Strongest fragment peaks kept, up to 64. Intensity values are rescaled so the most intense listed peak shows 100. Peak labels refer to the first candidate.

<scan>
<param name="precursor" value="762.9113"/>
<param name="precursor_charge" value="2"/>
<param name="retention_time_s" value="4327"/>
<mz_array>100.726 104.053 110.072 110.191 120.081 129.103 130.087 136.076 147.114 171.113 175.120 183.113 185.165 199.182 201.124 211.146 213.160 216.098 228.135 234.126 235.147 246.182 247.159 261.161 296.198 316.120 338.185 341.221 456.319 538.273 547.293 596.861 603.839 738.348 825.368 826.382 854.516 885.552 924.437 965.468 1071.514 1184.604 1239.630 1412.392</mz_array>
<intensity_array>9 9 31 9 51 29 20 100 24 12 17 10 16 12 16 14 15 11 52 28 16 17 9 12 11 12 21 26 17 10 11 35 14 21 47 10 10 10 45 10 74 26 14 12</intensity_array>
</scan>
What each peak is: y1 175.12, y2 338.19, y4 538.27, y6 738.35, y7 825.37, y8 924.44, y9 1071.51, y10 1184.60, b3 228.14, b4 341.22, AV internal 171.11, VL-CO internal 185.17, VL internal 213.16, LF internal 261.16, Imm-F 120.08, Imm-Y 136.08
Suggested sequence: GAVLLFVSAEAEYR
Confidence: 0.99
Also possible: none found
Modified residues: none; Monoisotopic mass: 1523.7984 Da; Precursor error: +6.3 ppm; Intensity explained: 56%; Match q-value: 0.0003; From protein: Citrate/oxoglutarate carrier protein (YHM2, Q04013); Protein positions: 88-101; Species: Saccharomyces cerevisiae; Observed mass: 1523.808 Da; Residues whose order the peaks leave open: G1-V3, A9-E10, A11-E12

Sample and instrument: Taxon: Saccharomyces cerevisiae. Digested with trypsin. Dissociation method: HCD.